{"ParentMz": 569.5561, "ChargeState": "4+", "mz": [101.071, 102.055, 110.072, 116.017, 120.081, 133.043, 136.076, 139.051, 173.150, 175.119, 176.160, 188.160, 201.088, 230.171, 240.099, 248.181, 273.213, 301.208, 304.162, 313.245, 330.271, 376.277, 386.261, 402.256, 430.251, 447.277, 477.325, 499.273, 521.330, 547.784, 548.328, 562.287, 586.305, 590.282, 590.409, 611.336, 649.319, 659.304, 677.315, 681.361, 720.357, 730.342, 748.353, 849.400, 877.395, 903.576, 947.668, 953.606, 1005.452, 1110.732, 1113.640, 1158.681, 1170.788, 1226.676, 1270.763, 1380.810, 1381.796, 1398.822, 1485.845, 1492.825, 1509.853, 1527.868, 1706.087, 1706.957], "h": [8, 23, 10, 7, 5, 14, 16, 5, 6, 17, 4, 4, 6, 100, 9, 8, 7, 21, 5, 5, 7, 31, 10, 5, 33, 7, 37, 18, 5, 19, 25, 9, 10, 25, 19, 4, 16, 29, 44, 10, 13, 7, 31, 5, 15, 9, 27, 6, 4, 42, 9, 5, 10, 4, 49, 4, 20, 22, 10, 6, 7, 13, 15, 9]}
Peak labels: 376.277 y(1) +K[+229.1629] | 477.325 y(2) +T | 590.409 y(3) +I | 947.668 y(4) +K[+229.1629] | 1110.732 y(5) +Y | 1270.763 y(6) +C[+57.0215] | 1398.822 y(7) +Q | 1527.868 y(8) +E | 301.208 b(1) +[+229.1629]-A | 430.251 b(2) +E | 590.282 b(3) +C[+57.0215] | 677.315 b(4) +S | 748.353 b(5) +A | 877.395 b(6) +E | 1005.452 b(7) +Q | 1380.810 y(7)-H2O | 1381.796 y(7)-NH3 | 1509.853 y(8)-H2O | 659.304 b(4)-H2O | 730.342 b(5)-H2O | 273.213 a(1) | 402.256 a(2) | 562.287 a(3) | 649.319 a(4) | 720.357 a(5) | 849.400 a(6) | 201.088 internal AE | 521.330 internal YK[+229.1629] | 681.361 internal C[+57.0215]YK[+229.1629] | 101.071 imm. Q | 102.055 imm. E | 133.043 imm. C(cam) | 136.076 imm. Y | 230.171 tag ion
Candidate: [+229.1629]-AEC[+57.0215]SAEQC[+57.0215]YK[+229.1629]ITK[+229.1629] (confidence 99%)
Modified residues: a TMT 6/10/11-plex tag on the N-terminus, carbamidomethylation on C3, carbamidomethylation on C8, a TMT 6/10/11-plex tag on K10 and a TMT 6/10/11-plex tag on K13
Molecular formula: C89[13C]12H166N21[15N]3O30S2
Monoisotopic mass: 2274.1957 Da
Precursor error: -0.2 ppm
Bonds covered: 12 of 12
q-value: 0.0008
Source protein: NADP-dependent malic enzyme (ME1, P48163)
Location: 413-425
Species: Homo sapiens
Residues whose order the peaks leave open: none

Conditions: Taxonomy: Homo sapiens. Sample conditions: strain: iPSC line with NKX2-1 GFP and SFTPC tdTomato reporters; material: iPSC-derived alveolar epithelial type 2 cells; genotype: doxycycline-inducible KRAS G12D in AAVS1; extract: whole proteome; tmt mix: doxycycline vs vehicle. Cleaved with trypsin. MS/MS acquired on Q Exactive HF-X. Multiply charged fragments may be listed at their singly charged m/z, since the data were charge-deconvoluted.